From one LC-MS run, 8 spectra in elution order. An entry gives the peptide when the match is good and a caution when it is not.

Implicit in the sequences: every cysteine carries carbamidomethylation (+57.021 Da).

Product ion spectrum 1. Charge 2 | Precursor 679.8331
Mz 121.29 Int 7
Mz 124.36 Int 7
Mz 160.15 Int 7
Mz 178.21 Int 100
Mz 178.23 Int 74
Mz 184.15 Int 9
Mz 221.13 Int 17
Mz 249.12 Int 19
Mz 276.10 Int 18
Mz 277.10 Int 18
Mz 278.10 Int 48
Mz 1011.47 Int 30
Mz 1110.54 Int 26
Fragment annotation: 1011.47 [y7+]; 1110.54 [y8+ +V]; 249.12 [b2+ +FT]; 221.13 [a2+]
Suggested sequence: FTVDEK(+114.04)NYTK (tentative); FTVDEKNYTK(+114.04) (speculative)
Too few site-determining ions to place the modification firmly.

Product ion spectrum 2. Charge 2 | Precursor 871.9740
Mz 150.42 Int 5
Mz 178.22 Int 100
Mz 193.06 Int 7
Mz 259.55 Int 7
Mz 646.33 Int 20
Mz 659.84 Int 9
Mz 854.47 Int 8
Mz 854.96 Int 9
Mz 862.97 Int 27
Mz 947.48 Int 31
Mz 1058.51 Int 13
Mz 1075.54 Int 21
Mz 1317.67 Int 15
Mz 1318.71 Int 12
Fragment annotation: 947.48 [y9+]; 1075.54 [y10+ +Q]; 1317.67 [y11+ +K(+114.04)]; 1058.51 [y10-NH3+]; 862.97 [prec-H2O++]
Suggested sequence: QALLK(+114.04)QGQDNLSSVK (tentative)

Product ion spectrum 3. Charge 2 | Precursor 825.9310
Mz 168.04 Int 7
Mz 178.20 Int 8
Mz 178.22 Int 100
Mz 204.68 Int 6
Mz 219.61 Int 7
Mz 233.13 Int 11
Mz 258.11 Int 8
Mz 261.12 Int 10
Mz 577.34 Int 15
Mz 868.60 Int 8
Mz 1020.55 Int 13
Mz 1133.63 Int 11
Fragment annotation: 577.34 [y5+]; 1020.55 [y8+ +SK(+114.04)N]; 1133.63 [y9+ +L]; 261.12 [b2+ +M(+15.99)L]; 233.13 [a2+]; 258.11 [internal GEA]
Suggested sequence: M(+15.99)LGEALSK(+114.04)NPGYIK (good)
Mods: oxidation on M1 and a diglycine remnant of ubiquitin on K8 | Bond coverage: 4 of 13 | Species: Homo sapiens

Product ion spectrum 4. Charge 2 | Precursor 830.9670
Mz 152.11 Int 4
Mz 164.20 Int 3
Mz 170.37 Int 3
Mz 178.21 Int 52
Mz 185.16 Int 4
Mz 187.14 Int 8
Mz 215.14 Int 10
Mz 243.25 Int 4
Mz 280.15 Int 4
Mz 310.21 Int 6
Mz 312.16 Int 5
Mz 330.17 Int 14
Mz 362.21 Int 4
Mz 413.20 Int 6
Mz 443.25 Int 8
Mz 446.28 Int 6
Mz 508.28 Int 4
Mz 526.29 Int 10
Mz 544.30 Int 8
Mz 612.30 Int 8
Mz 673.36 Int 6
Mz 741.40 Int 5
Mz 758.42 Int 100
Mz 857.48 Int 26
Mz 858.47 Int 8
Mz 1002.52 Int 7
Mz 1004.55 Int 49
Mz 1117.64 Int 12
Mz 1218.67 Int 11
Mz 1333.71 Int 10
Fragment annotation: 446.28 [y3+ +GK(+114.04)K]; 758.42 [y6+ +PNT]; 857.48 [y7+ +V]; 1004.55 [y8+ +F]; 1117.64 [y9+ +I]; 1333.71 [y11+ +DT]; 215.14 [b2+ +LT]; 443.25 [b4+ +LD]; 544.30 [b5+ +T]; 310.21 [b3-H2O+]; 526.29 [b5-H2O+]; 187.14 [a2+]; 312.16 [internal TLD-H2O]; 330.17 [internal TLD]; 362.21 [internal TIF]
Suggested sequence: LTLDTIFVPNTGK(+114.04)K (firm)
Mods: a diglycine remnant of ubiquitin on K13 | Bond coverage: 8 of 13 | Species: Homo sapiens

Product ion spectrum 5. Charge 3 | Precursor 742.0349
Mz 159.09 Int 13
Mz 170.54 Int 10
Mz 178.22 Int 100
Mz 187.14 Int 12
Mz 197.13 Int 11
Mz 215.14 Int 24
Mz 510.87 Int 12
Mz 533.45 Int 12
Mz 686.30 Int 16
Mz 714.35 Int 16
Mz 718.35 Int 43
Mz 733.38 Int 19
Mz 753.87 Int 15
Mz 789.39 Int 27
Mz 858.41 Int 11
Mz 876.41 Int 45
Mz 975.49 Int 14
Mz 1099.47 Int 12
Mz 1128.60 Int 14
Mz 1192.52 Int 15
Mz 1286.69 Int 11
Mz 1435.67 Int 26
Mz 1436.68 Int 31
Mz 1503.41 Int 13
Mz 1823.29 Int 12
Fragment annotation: 718.35 [y5+]; 789.39 [y6+ +A]; 876.41 [y7+ +S]; 975.49 [y8+ +V]; 1435.67 [y12+]; 753.87 [y13++ +A]; 858.41 [y7-H2O+]; 215.14 [a2+]; 1436.68 [y12+ isotope]
Suggested sequence: EIFTNLAPFSEVSADGEK(+114.04)R (good)
Mods: a diglycine remnant of ubiquitin on K18 | Bond coverage: 6 of 18

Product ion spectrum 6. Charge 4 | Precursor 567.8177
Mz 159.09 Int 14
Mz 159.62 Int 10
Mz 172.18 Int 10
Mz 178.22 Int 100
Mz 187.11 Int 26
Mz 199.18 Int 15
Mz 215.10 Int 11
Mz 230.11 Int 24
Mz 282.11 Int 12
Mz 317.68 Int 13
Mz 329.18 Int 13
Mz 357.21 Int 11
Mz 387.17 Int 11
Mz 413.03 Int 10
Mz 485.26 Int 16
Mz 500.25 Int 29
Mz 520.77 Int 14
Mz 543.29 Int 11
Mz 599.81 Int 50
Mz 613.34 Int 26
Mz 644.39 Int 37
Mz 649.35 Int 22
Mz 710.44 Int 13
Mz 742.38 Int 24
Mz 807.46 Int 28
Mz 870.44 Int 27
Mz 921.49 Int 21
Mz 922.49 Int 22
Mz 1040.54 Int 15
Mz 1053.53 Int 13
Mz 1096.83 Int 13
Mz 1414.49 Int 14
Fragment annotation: 543.29 [y5+]; 742.38 [y7+ +AQ]; 870.44 [y8+ +Q]; 485.26 [y9++ +V]; 1040.54 [y10+ +A]; 520.77 [y10++]; 599.81 [y12++ +SA]; 649.35 [y13++ +V]; 387.17 [b3-NH3+]; 500.25 [b4-NH3+]; 230.11 [internal SAA]; 329.18 [internal VSAA]; 357.21 [internal VVSA]
Suggested sequence: QQFLLK(+114.04)VVSAAVQAQHSATK (good)
Mods: a diglycine remnant of ubiquitin on K6 | Bond coverage: 7 of 19 | Species: Homo sapiens

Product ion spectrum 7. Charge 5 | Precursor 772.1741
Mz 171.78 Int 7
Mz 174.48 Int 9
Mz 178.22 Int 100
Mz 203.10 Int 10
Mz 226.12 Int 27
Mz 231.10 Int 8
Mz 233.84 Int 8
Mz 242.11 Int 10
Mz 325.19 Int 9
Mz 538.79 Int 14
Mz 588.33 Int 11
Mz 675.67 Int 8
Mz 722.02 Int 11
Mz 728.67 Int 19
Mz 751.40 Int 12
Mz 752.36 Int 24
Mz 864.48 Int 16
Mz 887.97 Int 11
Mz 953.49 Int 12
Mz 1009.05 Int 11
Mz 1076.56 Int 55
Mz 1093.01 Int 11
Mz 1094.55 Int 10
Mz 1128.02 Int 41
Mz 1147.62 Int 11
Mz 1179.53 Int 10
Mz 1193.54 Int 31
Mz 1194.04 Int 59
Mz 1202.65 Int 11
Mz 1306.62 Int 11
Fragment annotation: 588.33 [y5+]; 751.40 [y6+ +Y]; 864.48 [y7+ +L]; 1076.56 [y9+ +PD]; 538.79 [y9++]; 728.67 [b16+++]; 1128.02 [b17++ +A]; 752.36 [b17+++]; 1193.54 [b18++ +M]; 226.12 [internal PQ]; 325.19 [internal PQV]; 1194.04 [b18++ isotope]
Suggested sequence: WVYHNHIFWTLPHEYCAMPQVAPDLYAELQK (good)
Mods: only the fixed ones | Bond coverage: 7 of 30 | Species: Homo sapiens

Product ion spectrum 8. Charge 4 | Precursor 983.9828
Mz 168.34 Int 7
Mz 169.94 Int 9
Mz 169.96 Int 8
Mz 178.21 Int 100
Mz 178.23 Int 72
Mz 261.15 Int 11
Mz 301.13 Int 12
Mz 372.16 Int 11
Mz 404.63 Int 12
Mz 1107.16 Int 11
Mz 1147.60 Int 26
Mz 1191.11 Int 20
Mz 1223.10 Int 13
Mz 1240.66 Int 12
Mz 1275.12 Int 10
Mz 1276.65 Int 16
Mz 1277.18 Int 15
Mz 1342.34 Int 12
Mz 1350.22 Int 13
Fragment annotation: 261.15 [y2+ +NK]; 1147.60 [y19++]; 1191.11 [y20++ +S]; 1240.66 [y21++ +V]; 301.13 [b2+ +NW]; 372.16 [b3+ +A]
Suggested sequence: NWAEVFGEGNMFAVSPVSTFQK(+114.04)EPHGWVVDLVNK (tentative)

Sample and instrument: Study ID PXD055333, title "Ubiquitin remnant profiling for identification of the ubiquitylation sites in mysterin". The origin of the sample is Homo sapiens. The study maps ubiquitylation sites in the ubiquitin ligase mysterin by ubiquitin remnant (K-ε-GG) profiling. HEK293T cells transiently expressed FLAG-tagged wild-type mysterin or its RING finger, RZ finger, ATPase, or combined mutants, or an empty mock control, each in duplicate. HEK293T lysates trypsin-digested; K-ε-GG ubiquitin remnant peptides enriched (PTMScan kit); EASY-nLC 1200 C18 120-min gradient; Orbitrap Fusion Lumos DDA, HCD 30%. Experimental condition: strain: HEK293T; material: cells; genotype: mysterin RING finger and ATPase mutant (H4014N/K2426A/K2775A) overexpression; extract: K-ε-GG ubiquitin remnant peptide enrichment. Proteolysis: trypsin. Spectra were acquired by HCD fragmentation; the instrument was Orbitrap Fusion Lumos.